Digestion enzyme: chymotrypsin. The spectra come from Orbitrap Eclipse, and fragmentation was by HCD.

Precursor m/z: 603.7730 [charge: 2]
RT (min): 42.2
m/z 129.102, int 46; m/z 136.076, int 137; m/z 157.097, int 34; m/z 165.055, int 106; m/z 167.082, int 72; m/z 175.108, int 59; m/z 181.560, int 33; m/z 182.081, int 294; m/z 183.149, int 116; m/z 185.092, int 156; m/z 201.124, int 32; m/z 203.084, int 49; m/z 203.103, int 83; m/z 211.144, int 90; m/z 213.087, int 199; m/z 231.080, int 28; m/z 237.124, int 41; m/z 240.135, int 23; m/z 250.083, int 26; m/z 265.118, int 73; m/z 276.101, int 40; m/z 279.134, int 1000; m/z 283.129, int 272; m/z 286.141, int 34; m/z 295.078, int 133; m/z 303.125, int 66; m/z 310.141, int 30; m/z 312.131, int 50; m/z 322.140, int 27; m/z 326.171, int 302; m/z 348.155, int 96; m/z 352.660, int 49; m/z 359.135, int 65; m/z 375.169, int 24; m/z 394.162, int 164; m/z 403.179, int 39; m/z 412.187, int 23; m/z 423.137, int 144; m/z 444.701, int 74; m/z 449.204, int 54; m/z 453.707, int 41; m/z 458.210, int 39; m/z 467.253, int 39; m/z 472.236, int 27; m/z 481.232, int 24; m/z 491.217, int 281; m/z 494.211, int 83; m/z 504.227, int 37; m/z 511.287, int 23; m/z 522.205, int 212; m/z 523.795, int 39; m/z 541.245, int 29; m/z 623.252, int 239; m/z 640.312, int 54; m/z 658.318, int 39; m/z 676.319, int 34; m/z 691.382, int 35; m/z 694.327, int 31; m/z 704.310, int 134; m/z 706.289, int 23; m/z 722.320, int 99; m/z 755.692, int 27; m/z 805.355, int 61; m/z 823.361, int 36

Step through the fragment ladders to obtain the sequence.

The precursor ion at m/z 603.7730 carries charge 2+, so its neutral mass is 1205.531 Da.

b series, read from the N-terminus, starting from a proton (1.007):
b2 295.078: +294.071 = a gap consistent with M(+15.99) + M(+15.99)
b3 423.137: +128.059 = Q
b4 522.205: +99.068 = V
b5 623.252: +101.047 = T
b6 722.320: +99.068 = V
b7 823.361: +101.041 = T
From the last b ion to the whole peptide (MH+ - H2O): 365.17 = an unassigned stretch

These singly charged ions give only part of the sequence: [294.071]QVTVT[365.17].

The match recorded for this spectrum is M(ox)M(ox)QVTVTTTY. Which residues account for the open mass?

M(ox)M(ox) weighs 294.071, for the gap of 294.071.
TTY weighs 365.159, for the gap of 365.17.
Total: 1205.531 Da calculated, 1205.531 Da from the precursor.

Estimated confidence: 99%
Peak identities: [(182.081, "y1"), (283.129, "y2"), (623.252, "b5"), (522.205, "b4"), (423.137, "b3"), (136.076, "imm(Y)"), (704.310, "b6-H2O"), (295.078, "b2"), (722.320, "b6"), (494.211, "a4"), (265.118, "y2-H2O"), (805.355, "b7-H2O"), (458.210, "b4-CH4SO"), (823.361, "b7"), (694.327, "a6"), (231.080, "b2-CH4SO"), (375.169, "int M(ox)QV")]